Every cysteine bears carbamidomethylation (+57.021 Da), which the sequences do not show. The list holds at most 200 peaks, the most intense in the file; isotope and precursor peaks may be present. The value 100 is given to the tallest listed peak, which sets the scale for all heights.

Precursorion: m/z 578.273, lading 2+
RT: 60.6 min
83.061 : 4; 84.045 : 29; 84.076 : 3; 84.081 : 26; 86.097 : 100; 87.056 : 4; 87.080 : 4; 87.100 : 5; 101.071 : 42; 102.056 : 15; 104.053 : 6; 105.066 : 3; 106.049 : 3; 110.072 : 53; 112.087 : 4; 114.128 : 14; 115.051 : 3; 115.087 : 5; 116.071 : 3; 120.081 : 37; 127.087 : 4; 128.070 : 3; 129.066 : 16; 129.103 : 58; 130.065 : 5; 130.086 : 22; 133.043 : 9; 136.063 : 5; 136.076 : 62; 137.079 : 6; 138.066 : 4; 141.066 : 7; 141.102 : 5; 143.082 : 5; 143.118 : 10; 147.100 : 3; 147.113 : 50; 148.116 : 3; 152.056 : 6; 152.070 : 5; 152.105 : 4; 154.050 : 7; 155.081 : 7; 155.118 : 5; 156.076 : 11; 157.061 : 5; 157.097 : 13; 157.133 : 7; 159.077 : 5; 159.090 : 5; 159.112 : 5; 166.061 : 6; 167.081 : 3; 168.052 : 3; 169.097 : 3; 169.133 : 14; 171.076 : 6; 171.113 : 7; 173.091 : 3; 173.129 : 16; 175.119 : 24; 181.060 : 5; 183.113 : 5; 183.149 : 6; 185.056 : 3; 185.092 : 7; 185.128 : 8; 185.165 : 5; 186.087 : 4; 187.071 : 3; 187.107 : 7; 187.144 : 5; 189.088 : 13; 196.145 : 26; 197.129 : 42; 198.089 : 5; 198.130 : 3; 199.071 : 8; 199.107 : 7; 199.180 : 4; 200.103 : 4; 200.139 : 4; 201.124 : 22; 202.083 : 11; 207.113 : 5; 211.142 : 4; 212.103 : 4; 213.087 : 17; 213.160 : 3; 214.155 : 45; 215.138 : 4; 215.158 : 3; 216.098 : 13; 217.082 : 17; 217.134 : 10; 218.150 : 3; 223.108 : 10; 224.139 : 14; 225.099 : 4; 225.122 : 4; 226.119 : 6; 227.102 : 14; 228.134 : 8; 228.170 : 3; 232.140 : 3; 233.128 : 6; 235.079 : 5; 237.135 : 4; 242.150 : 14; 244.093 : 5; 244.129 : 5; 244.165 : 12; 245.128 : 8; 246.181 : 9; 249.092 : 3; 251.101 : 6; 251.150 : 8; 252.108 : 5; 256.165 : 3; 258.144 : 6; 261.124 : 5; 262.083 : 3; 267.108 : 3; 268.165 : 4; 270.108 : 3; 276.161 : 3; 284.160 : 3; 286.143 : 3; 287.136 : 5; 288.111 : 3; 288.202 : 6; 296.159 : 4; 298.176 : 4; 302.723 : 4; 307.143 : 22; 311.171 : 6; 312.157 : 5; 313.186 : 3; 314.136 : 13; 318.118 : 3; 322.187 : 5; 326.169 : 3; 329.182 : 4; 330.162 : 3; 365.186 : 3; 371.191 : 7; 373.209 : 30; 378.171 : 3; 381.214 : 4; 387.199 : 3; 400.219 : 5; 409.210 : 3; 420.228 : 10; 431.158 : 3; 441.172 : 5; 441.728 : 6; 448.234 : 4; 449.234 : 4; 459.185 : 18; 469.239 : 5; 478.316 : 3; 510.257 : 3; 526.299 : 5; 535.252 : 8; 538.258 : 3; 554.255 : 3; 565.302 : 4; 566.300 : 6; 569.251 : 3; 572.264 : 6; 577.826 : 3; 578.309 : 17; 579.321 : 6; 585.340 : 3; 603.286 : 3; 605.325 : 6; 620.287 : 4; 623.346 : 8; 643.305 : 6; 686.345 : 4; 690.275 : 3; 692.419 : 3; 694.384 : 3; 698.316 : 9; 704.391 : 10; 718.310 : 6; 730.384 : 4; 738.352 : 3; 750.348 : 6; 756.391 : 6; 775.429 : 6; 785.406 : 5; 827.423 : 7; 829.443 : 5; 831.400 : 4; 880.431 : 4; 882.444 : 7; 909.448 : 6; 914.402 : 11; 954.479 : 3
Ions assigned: 147.113 y1, 307.143 y2, 420.228 y3, 535.252 y4, 698.316 y5, 242.150 b2, 329.182 b3, 129.103 y1-H2O, 130.086 y1-NH3, 224.139 b2-H2O, 225.122 b2-NH3, 311.171 b3-H2O, 312.157 b3-NH3, 718.310 b6-H2O, 101.071 a1, 214.155 a2, 84.045 imm. E-H2O, 84.081 imm. K-NH3, 86.097 imm. L/I, 102.056 imm. E, 133.043 imm. C(cam), 136.076 imm. Y, 87.100 imm. L/I+i, 137.079 imm. Y+i, 148.116 y1+i, 215.158 a2+i
Putative peptide: QLSEYDLCK
Conf.: 99%
Other contenders: none found
Molecular formula: C49H78N12O18S | Calculated mass: 1154.5278 Da | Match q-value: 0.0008 | From protein: Secreted protein (CELE_T12D8.5, O45783) | Observed mass: 1154.531 Da | Order taken from the database: Q1-L2

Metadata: The study's record names Caenorhabditis elegans and Homo sapiens. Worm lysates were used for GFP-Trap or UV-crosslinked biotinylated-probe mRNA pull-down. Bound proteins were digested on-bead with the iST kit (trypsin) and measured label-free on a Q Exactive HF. The protease used was trypsin. Data were collected with HCD fragmentation on Q Exactive HF.